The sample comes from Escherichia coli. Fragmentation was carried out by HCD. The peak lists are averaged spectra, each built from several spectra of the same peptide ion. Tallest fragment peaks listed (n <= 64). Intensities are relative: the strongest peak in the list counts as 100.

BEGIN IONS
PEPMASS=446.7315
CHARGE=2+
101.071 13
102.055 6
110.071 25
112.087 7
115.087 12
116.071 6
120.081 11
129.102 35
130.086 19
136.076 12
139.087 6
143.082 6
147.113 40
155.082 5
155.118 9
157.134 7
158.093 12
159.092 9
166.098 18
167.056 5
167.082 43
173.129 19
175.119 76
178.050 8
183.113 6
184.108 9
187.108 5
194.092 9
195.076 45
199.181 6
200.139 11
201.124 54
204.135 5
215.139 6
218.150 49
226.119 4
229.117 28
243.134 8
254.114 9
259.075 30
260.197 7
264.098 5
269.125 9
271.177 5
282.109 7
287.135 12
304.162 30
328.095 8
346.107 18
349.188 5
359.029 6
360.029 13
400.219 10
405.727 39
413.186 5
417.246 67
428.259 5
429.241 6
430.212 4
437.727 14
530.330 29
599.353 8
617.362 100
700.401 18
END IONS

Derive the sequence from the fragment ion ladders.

The precursor ion (m/z 446.7315, charge 2+) has a neutral mass of 891.448 Da.

Start at 19.018 (water plus a proton) and follow the y series from the C-terminus:
y1 175.119: +156.101 = R
y2 304.162: +129.043 = E
y3 417.246: +113.084 = L/I
y4 530.330: +113.084 = L/I
y5 617.362: +87.032 = S
Subtract the last y ion from the whole peptide (MH+): 275.09 = a gap that may be M(+15.99) + Q (this step gives no order)

Putting the steps together: [275.09 Da]SLLER. This is not a full sequence. L stands for leucine or isoleucine, which have the same mass.

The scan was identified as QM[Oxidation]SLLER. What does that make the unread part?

275.09 = QM[Oxidation] (calculated 275.094)
Total: 891.448 Da calculated, 891.448 Da from the precursor.

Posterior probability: 0.99
Peak annotations:
175.119 → y1
304.162 → y2
417.246 → y3
530.330 → y4
617.362 → y5
158.093 → y1-NH3
287.135 → y2-NH3
400.219 → y3-NH3
599.353 → y5-H2O
700.401 → y6-CH4SO
259.075 → b2-NH3
346.107 → b3-NH3
101.071 → a1
437.727 → prec-H2O^2
102.055 → immonium E
112.087 → immonium R-NH3